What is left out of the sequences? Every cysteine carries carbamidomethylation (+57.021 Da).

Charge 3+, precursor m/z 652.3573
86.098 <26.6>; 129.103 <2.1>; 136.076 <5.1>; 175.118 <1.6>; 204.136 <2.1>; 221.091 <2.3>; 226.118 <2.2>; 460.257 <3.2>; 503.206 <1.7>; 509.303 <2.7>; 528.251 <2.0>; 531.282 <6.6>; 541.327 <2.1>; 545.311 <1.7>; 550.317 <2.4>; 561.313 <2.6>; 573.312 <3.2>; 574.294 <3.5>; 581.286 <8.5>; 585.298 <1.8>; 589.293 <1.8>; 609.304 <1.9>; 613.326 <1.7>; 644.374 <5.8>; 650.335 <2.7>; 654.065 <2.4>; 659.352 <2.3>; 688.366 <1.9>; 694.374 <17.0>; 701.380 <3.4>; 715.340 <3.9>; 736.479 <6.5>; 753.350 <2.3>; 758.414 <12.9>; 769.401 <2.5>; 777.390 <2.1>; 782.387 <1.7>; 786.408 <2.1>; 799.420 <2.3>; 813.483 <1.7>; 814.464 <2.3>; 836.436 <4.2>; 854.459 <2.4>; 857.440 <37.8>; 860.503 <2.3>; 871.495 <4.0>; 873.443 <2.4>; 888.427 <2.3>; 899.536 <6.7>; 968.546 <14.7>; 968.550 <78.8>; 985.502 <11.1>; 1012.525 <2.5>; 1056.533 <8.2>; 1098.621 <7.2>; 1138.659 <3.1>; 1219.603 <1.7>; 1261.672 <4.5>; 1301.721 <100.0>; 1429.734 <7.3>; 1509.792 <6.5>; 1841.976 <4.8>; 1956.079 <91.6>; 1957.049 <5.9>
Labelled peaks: [(204.14, "y2"), (581.29, "y5"), (694.37, "y6"), (857.44, "y7"), (985.50, "y8"), (1056.53, "y9"), (1219.60, "y10"), (1429.73, "y12"), (836.44, "y14²⁺"), (1841.98, "y16"), (736.48, "b7"), (899.54, "b8"), (1098.62, "b10"), (1261.67, "b11"), (129.10, "y1-H2O"), (509.30, "b5-NH3"), (86.10, "imm. L/I"), (136.08, "imm. Y")]
Suggested sequence: LGLNKPLYAQYLDYVGK
How sure: 0.99
Modified residues: none; Elemental formula: C93H143N21O25; Precursor mass error: -3.2 ppm; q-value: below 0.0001; Measured neutral mass: 1954.050 Da; Order taken from the database: G2-L3, N4-K5, P6-L7, D13-V15, G16-K17

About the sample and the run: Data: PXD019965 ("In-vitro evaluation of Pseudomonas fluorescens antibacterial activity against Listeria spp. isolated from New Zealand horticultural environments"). Sampled organism(s): Pseudomonas fluorescens. The sample: material: cells; medium: BHI broth; time: 24 h growth; extract: whole-cell lysate, tryptic digest. Digestion was done with trypsin. The spectra were recorded on TripleTOF 6600.